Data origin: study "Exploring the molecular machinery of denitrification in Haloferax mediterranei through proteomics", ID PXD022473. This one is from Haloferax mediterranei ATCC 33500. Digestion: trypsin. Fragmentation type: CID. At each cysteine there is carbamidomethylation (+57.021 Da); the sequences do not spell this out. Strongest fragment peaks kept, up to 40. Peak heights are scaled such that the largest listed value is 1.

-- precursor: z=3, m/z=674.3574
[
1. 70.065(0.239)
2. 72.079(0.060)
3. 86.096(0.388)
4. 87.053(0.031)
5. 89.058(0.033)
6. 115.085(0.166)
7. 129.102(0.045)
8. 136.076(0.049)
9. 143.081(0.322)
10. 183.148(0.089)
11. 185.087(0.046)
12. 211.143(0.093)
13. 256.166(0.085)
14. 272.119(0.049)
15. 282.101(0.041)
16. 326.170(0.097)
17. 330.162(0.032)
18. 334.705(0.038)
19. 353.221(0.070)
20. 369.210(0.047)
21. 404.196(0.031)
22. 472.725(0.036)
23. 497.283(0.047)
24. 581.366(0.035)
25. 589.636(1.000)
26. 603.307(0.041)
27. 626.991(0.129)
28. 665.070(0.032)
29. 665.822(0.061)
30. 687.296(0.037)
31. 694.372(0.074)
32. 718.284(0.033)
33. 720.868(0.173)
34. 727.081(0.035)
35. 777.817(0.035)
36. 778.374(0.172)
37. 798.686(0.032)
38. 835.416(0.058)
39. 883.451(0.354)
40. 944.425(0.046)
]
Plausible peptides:
1) [+43.0058]-VLPIDPSAIKPEDIGEER [speculative, 35%]
What each peak is: Imm-P 70.065, Imm-V 72.079, Imm-L/I 86.096, a1 115.085, b1 143.081, internal-LP-28 183.148, internal-LP 211.143, b2 256.166, internal-PID 326.170, b3 353.221, internal-PSAI 369.210, y8^2+ 472.725, y5 603.307, y13^2+ 720.868, y14^2+ 778.374, y16^2+ 883.451, y8 944.425